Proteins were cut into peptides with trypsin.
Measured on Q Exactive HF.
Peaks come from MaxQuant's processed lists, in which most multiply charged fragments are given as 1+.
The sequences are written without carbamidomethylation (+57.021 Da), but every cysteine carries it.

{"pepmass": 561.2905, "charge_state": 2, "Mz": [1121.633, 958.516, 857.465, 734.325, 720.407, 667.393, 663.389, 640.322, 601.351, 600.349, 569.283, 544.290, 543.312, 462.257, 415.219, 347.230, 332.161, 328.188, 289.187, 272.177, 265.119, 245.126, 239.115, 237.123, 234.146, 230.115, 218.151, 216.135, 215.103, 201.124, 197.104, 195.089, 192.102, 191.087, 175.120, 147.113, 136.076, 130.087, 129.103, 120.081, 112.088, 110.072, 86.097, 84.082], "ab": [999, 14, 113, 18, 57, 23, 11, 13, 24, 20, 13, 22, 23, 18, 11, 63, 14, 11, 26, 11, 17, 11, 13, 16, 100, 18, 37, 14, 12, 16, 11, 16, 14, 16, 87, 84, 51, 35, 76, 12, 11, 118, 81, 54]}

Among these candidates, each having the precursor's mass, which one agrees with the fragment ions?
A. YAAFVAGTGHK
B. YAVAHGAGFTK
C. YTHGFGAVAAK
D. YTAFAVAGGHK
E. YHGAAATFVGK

Answer: C, YTHGFGAVAAK.

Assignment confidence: 0.99
Ions assigned: immonium K-NH3 at 84.082, immonium H at 110.072, immonium F at 120.081, y1-H2O at 129.103, y1-NH3 at 130.087, immonium Y at 136.076, y1 at 147.113, y2-NH3 at 201.124, y2 at 218.151, a2 at 237.123, b2 at 265.119, y3 at 289.187, y7 at 663.389, y8 at 720.407, b7 at 734.325, y9 at 857.465, y10 at 958.516